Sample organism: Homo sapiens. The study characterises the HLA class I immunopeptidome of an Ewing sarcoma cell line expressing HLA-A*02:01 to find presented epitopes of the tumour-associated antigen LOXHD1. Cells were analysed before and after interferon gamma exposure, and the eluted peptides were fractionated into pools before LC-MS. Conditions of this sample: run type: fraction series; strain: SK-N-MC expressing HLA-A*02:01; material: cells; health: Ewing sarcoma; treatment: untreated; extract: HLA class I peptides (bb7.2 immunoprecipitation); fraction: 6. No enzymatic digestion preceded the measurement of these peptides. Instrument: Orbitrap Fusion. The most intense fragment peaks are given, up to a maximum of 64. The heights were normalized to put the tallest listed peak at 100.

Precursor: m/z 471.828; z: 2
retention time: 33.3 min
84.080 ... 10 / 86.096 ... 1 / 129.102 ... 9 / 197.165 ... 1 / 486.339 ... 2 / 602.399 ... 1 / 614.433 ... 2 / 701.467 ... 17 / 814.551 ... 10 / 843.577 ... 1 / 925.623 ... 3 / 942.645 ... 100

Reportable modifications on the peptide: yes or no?
None to report.

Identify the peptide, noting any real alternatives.
KLSKIRVV - 0.99

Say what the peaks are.
84.08 imm. K-NH3
86.10 imm. L/I
486.34 y4
614.43 y5
701.47 y6
814.55 y7
942.65 p

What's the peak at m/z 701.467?
It is y6 at m/z 701.467: the last 6 residues (SKIRVV), charge 1+.

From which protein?
Large ribosomal subunit protein uL29 (RPL35, P42766), residues 43 to 50.